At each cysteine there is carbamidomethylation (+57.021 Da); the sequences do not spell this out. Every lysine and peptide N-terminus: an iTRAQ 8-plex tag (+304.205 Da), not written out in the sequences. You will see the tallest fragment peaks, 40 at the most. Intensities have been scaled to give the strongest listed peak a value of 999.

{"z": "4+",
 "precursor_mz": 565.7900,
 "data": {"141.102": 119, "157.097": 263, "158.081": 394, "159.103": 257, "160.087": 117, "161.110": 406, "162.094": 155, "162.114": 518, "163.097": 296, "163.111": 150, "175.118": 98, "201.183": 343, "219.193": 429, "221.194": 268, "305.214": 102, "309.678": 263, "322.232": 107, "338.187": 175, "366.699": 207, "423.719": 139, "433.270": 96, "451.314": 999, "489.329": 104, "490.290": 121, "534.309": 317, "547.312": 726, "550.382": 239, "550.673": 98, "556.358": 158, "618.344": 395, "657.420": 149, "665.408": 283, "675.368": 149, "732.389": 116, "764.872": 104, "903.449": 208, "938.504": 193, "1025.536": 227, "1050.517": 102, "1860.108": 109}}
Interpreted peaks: 451.314 y(1); 550.382 y(2); 665.408 y(3); 938.504 y(6); 1025.536 y(7); 764.872 y(13)^2+; 433.270 b(2); 490.290 b(3); 547.312 b(4); 618.344 b(5); 675.368 b(6); 732.389 b(7); 903.449 b(10); 1050.517 b(11); 305.214 cleaved tag
Peptide call: GAGGAGGGGGFNASGSEDVK
P(correct): 0.99
Also possible: nothing close
Precursor error: -1.4 ppm; Bonds covered: 13 of 19; Measured neutral mass: 2259.131 Da

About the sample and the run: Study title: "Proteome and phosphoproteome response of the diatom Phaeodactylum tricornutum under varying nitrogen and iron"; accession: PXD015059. This one is from Phaeodactylum tricornutum. Trypsin digestion, iTRAQ 8-plex labelling, fractionation, IMAC phosphopeptide enrichment for phospho runs, LC-MS/MS on LTQ Orbitrap Velos or Velos Pro. Recorded for this sample: material: cells; fraction: fraction 4. Instrument = LTQ Orbitrap Velos.